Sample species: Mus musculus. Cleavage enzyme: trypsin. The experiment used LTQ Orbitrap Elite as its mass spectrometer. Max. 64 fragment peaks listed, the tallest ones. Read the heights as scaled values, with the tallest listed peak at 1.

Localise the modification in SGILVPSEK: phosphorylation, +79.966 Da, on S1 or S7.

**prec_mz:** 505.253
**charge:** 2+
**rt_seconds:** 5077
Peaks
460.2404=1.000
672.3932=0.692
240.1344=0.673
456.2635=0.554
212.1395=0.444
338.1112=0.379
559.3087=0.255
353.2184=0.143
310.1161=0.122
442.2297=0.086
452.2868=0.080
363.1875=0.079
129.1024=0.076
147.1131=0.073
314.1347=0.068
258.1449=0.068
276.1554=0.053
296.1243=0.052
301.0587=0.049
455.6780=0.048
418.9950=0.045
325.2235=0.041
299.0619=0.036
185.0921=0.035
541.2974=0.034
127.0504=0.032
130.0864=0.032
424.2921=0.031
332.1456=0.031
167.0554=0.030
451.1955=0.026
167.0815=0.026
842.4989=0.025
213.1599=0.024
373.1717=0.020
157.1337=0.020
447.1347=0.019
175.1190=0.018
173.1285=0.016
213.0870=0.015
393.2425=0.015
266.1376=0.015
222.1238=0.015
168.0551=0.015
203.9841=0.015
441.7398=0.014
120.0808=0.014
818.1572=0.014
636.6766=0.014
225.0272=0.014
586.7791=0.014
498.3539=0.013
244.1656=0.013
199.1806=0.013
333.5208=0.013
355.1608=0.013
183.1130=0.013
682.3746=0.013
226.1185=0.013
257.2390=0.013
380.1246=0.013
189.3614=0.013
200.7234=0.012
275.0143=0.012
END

The site is S1, that is, S(+79.97)GILVPSEK. Putting the modification on S1 matches b3 at 338.1112, y4 at 460.2404 and y6 at 672.3932; putting it on S7 does not.

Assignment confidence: 99%
Labelled peaks: y1 +K 147.1131; y2 +E 276.1554; y3 +S 363.1875; y4 +P 460.2404; y5 +V 559.3087; y6 +L 672.3932; y7^2 +I 393.2425; y8 +G 842.4989; b2 +S(+79.97)G 225.0272; b3 +I 338.1112; b4 +L 451.1955; y1-H2O 129.1024; y1-NH3 130.0864; y2-H2O 258.1449; y4-H2O 442.2297; y5-H2O 541.2974; b2-H3PO4 127.0504; b3-H3PO4 240.1344; b4-H3PO4 353.2184; b5-H3PO4 452.2868; a3 310.1161; precursor-H3PO4^2 456.2635; int PS-H2O 167.0815; int PS 185.0921; int LV 213.1599; int PSE-H2O 296.1243; int PSE 314.1347